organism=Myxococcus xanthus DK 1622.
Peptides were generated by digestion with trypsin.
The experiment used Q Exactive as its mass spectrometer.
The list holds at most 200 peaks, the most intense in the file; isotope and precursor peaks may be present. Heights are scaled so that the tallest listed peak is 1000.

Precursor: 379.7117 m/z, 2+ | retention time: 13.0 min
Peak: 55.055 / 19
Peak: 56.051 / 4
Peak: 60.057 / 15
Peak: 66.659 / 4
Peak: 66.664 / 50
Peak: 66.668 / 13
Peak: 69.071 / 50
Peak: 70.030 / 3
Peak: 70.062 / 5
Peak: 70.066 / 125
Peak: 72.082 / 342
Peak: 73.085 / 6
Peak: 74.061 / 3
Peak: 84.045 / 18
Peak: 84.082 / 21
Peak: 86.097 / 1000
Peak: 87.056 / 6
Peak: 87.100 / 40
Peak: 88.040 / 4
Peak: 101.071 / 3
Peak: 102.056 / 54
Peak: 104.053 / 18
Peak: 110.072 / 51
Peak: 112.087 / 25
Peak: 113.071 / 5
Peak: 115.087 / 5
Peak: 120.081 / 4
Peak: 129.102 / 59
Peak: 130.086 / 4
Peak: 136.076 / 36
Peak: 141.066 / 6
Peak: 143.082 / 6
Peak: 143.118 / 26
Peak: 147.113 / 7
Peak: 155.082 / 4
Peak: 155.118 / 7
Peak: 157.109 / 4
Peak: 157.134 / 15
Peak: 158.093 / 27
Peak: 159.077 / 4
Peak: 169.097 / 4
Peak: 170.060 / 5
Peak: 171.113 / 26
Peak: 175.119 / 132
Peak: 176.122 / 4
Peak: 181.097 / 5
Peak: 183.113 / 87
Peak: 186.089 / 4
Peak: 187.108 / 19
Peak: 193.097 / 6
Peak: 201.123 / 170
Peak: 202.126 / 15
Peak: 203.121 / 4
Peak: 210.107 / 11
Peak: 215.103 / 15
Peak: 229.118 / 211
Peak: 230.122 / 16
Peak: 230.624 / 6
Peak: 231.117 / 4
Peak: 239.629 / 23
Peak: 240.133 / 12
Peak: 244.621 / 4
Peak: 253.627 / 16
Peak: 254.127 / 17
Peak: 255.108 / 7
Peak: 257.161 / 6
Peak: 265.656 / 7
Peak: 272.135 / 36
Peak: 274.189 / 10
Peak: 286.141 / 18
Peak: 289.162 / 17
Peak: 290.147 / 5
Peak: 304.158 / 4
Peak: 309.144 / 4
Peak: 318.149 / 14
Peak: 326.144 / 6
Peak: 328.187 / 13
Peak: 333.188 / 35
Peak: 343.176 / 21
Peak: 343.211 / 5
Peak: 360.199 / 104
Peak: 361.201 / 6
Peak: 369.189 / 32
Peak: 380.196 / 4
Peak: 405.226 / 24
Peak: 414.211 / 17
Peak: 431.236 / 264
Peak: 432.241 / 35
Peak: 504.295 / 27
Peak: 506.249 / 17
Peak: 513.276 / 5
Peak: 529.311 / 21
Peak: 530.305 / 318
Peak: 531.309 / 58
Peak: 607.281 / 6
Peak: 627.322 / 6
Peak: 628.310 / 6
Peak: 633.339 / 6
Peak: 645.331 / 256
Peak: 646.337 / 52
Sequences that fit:
- IDVAANR (99%)
Modified residues: none
Formula: C31H55N11O11
Monoisotopic mass: 757.4083 Da
Share of listed intensity explained: 76%
Bonds covered: 6 of 6
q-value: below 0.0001
Protein: Peptidase, S9B (Dipeptidyl peptidase IV) subfamily (MXAN_6038, Q1CZK0)
Protein's organism: Myxococcus xanthus
Order taken from the database: none
Labelled peaks: y_1+ +R = 175.119, y_2+ +N = 289.162, y_3+ +A = 360.199, y_4+ +A = 431.236, y_5+ +V = 530.305, y_5++ = 265.656, y_6+ +D = 645.331, b_2+ +ID = 229.118, b_3+ +V = 328.187, y_1-H2O+ = 157.109, y_1-NH3+ = 158.093, y_2-NH3+ = 272.135, y_3-NH3+ = 343.176, y_4-NH3+ = 414.211, y_5-NH3+ = 513.276, y_6-H2O+ = 627.322, y_6-NH3+ = 628.310, a_2+ = 201.123, internal AA-CO = 115.087, internal AA = 143.082, internal VA-CO = 143.118, internal VA = 171.113, internal AN = 186.089, internal DV-CO = 187.108, internal DV = 215.103, internal DVA = 286.141, Imm-V = 72.082, Imm-L/I = 86.097, Imm-N = 87.056, Imm-D = 88.040, Imm-R-NH3 = 112.087, Imm-V isotope = 73.085, Imm-L/I isotope = 87.100, y_1+ isotope = 176.122, a_2+ isotope = 202.126, b_2+ isotope = 230.122, y_3+ isotope = 361.201, y_4+ isotope = 432.241, y_5+ isotope = 531.309, y_6+ isotope = 646.337